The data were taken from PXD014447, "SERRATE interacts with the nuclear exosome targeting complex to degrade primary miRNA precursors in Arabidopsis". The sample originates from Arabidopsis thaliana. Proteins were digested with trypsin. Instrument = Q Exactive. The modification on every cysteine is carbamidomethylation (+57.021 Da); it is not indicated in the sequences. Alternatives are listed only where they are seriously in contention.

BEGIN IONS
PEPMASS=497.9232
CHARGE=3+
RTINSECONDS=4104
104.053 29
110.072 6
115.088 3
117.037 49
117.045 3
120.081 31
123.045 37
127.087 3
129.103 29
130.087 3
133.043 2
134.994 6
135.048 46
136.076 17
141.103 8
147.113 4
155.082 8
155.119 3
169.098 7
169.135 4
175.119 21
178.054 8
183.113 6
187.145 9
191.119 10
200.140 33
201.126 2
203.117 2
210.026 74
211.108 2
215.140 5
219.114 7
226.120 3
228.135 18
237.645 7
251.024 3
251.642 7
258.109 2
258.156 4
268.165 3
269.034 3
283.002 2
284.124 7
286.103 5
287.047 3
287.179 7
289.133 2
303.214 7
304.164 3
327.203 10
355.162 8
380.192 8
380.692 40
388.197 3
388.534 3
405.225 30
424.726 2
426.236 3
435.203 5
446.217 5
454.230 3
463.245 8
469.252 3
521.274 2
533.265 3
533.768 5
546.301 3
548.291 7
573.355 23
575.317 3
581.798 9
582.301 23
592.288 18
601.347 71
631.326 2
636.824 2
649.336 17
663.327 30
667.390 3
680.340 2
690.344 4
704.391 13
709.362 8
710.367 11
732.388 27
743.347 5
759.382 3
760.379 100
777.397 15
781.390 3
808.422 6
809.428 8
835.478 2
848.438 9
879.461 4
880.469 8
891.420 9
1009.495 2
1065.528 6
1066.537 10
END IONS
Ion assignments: 175.119: y1, 303.214: y2, 463.245: y3, 592.288: y4, 663.327: y5, 760.379: y6, 380.692: y6++, 891.420: y7, 446.217: y7++, 258.156: b2, 405.225: b3, 203.117: b3++, 251.642: b4++, 601.347: b5, 732.388: b6, 743.347: y6-NH3, 388.197: b3-NH3, 573.355: a5, 704.391: a6, 104.053: imm M, 120.081: imm F, 133.043: imm C(cam)
Putative peptide: TRFPVMPAECKR
Confidence: 0.99
Elemental formula: C64H106N20O17S2; Calculated mass: 1490.7486 Da; Precursor error: -0.6 ppm; Matched intensity: 41%; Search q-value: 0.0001; Observed mass: 1490.748 Da
Likely also present: NLVPGEAVYNEKR (3+), giving 228.135: b2, 327.203: b3, 546.301: y4, 709.362: y5, 1065.528: y9